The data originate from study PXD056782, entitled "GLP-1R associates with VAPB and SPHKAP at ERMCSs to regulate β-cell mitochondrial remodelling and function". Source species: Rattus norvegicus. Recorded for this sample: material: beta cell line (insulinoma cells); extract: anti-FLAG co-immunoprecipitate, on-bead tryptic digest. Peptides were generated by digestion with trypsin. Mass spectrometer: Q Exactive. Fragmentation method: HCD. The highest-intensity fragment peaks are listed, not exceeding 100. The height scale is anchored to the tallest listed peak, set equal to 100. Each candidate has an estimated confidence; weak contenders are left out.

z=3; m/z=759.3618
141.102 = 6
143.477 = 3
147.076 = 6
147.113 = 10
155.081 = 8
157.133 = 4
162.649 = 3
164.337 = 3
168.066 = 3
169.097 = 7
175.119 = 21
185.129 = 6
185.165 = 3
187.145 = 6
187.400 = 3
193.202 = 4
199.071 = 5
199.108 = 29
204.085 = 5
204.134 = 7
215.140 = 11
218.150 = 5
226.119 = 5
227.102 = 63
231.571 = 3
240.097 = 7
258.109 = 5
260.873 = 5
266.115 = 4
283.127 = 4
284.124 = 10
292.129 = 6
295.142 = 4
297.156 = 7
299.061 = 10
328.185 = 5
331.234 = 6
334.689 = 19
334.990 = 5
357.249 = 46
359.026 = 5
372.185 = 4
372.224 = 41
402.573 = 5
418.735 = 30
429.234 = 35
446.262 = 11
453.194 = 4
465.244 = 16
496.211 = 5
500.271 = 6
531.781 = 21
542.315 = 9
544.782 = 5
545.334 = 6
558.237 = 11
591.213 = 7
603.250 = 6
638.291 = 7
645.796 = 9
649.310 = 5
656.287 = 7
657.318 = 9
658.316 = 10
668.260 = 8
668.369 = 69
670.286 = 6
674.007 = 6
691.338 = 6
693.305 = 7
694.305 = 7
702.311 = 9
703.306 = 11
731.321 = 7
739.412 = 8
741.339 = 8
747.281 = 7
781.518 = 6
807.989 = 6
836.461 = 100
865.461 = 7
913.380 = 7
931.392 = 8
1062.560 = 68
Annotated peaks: {"y1": 147.113, "internal AGP": 226.119, "b2-18": 240.097, "b2": 258.109, "internal GPE-18": 266.115, "internal GPE": 284.124, "internal PAQ": 297.156, "y6^2": 334.689, "y3": 372.224, "y8^2": 418.735, "internal PAPAQ": 465.244, "y10^2": 531.781, "y6": 668.369, "y7": 739.412, "b7": 747.281, "y8": 836.461, "b9-18": 913.380, "b9": 931.392, "y10": 1062.560}
Proposed peptides:
1) EQSGSEELAGPEPEPAPAQPQK: 0.90
Calculated monoisotopic mass: 2275.0604 Da
Error: +1.4 ppm
Measured neutral mass: 2275.064 Da